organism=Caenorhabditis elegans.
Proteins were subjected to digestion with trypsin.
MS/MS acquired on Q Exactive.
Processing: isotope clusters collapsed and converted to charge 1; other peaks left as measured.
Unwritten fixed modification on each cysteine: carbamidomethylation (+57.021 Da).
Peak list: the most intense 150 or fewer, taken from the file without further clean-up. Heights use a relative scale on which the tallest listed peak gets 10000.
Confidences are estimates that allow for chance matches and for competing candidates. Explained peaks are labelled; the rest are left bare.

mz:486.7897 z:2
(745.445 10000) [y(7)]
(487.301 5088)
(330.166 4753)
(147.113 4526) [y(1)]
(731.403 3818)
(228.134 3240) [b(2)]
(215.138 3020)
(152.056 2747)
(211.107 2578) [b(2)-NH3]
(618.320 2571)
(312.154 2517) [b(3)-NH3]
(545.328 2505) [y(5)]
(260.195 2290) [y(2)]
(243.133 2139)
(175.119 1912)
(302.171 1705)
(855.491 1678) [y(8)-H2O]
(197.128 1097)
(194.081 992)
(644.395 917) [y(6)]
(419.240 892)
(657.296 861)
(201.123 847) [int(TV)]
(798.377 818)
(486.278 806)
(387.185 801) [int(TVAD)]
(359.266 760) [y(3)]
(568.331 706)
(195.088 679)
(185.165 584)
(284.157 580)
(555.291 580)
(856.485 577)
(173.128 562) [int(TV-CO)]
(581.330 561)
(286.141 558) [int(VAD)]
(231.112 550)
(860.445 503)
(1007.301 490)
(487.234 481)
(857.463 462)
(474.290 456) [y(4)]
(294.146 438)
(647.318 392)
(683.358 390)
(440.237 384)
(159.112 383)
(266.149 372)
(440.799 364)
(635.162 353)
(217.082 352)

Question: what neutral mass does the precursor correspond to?
971.565 Da, from (m/z − 1.00728) × 2.

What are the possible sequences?
VQTVADVLK [almost certain, 99%]